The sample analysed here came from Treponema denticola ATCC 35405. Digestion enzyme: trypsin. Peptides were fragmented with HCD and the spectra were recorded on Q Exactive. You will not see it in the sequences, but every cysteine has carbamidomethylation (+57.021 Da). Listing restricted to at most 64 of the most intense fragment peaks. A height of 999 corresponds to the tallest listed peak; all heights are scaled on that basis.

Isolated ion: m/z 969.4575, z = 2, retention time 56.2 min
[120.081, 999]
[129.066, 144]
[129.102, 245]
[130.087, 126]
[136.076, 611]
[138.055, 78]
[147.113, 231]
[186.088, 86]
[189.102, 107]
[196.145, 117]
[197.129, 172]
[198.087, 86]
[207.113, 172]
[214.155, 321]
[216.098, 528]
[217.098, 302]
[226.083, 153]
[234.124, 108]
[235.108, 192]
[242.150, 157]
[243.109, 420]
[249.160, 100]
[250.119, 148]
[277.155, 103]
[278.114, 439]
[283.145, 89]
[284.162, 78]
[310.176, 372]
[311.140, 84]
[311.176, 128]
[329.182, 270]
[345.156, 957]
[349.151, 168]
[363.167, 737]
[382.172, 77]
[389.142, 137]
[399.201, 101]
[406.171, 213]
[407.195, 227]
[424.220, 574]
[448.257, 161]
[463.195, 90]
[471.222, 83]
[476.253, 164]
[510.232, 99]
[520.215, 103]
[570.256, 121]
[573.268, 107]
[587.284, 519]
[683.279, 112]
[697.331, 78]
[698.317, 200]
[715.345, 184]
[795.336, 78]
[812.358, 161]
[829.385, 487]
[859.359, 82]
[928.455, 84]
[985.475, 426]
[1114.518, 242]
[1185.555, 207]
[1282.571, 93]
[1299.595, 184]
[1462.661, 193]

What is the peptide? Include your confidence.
{"FSQIYNAEGVNQYNYK": "99%"}

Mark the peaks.
* 120.081 = immonium F
* 129.102 = y1-H2O
* 130.087 = y1-NH3
* 136.076 = immonium Y
* 147.113 = y1
* 186.088 = int. NA
* 198.087 = int. SQ-H2O
* 207.113 = a2
* 214.155 = int. QI-CO
* 216.098 = int. SQ
* 217.098 = b2-H2O
* 235.108 = b2
* 242.150 = int. QI
* 243.109 = int. NQ
* 249.160 = int. IY-CO
* 250.119 = int. YN-CO
* 277.155 = int. IY
* 278.114 = int. YN
* 310.176 = y2
* 329.182 = int. SQI
* 345.156 = b3-H2O
* 349.151 = int. YNA
* 363.167 = b3
* 399.201 = int. GVNQ
* 406.171 = int. NQY
* 407.195 = y3-NH3
* 424.220 = y3
* 448.257 = a4
* 476.253 = b4
* 520.215 = int. NQYN
* 570.256 = y4-NH3
* 587.284 = y4
* 698.317 = y5-NH3
* 715.345 = y5
* 812.358 = y6-NH3
* 829.385 = y6
* 928.455 = y7
* 985.475 = y8
* 1114.518 = y9
* 1185.555 = y10
* 1282.571 = y11-NH3
* 1299.595 = y11
* 1462.661 = y12

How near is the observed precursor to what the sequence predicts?
Expected m/z 969.4550; deviation +2.5 ppm.